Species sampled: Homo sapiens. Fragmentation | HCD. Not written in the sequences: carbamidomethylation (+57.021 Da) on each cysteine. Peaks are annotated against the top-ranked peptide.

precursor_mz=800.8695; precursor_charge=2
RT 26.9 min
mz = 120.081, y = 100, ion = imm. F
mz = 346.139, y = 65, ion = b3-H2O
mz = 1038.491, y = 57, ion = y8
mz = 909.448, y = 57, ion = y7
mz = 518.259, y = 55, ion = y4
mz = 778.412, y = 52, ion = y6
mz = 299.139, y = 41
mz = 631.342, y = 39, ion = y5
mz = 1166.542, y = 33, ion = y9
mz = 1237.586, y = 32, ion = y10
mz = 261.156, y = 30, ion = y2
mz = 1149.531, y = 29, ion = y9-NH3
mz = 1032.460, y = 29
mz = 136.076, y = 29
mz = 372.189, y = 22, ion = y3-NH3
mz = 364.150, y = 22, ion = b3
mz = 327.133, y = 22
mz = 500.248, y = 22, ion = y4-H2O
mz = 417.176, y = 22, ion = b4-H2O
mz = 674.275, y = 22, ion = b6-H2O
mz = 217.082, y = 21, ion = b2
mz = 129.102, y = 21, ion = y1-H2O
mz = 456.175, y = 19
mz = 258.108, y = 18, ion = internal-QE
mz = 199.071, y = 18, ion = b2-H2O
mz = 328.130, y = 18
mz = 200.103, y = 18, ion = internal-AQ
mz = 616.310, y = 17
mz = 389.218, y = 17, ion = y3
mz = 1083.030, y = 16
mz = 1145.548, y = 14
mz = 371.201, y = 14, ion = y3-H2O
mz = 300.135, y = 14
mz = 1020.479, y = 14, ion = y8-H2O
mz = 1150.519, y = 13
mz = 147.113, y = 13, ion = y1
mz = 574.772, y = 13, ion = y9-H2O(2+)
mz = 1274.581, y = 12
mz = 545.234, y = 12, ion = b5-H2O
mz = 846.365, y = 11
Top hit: ESFAQEMFIEQNK
Reliability: 0.99
Modified residues: none
Chemical formula: C70H105N17O24S
Calculated monoisotopic mass: 1599.7239 Da
Cleavages seen: 11 of 12
Residues the ladder does not order: E1-S2
Probable co-eluting peptide: YYEISVDDGPWEK, charge 2, m/z 800.86; its peaks: b2 327.133, b3 456.175, y5 616.310, y7 846.365, y9 1032.460, y10 1145.548